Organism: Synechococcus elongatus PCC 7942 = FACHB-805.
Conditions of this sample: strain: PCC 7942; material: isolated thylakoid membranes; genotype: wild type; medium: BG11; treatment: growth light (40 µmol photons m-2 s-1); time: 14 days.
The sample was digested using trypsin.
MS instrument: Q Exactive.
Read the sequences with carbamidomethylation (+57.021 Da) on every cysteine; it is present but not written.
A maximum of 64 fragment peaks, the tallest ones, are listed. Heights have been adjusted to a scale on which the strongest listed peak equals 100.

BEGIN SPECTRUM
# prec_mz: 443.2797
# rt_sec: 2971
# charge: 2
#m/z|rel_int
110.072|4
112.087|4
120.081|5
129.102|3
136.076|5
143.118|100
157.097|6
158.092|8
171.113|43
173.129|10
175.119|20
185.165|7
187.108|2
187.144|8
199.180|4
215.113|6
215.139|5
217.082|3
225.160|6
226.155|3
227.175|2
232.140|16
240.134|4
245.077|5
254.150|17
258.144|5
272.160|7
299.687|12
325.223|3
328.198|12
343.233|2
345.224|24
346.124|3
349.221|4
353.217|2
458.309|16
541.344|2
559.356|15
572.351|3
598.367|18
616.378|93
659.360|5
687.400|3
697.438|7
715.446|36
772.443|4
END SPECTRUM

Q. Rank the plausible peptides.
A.
1. GLVGTIIGR	99%

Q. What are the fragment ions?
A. 143.12 -> a2, 616.38 -> y6, 171.11 -> b2, 715.45 -> y7, 345.22 -> y3, 175.12 -> y1, 598.37 -> y6-H2O, 254.15 -> internal GTI-H2O, 232.14 -> y2, 458.31 -> y4, 559.36 -> y5, 299.69 -> y6-H2O^2, 328.20 -> y3-NH3, 187.14 -> internal TI-CO, 158.09 -> y1-NH3, 272.16 -> internal GTI, 697.44 -> y7-H2O, 157.10 -> internal VG, 215.11 -> y2-NH3, 215.14 -> internal TI, 258.14 -> internal VGT, 112.09 -> immonium R-NH3, 349.22 -> y7-H2O^2, 240.13 -> internal VGT-H2O, 199.18 -> internal II-CO, 129.10 -> internal VG-CO, 227.18 -> internal II

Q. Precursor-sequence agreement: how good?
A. The calculated value is m/z 443.2795, and the resulting error is +0.6 ppm.

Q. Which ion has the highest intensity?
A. Ion a2 is the peak at m/z 143.118: the first 2 residues (GL), charge 1+, minus CO.

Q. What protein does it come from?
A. Nucleoside diphosphate kinase (ndk, P50590), residues 16 to 24.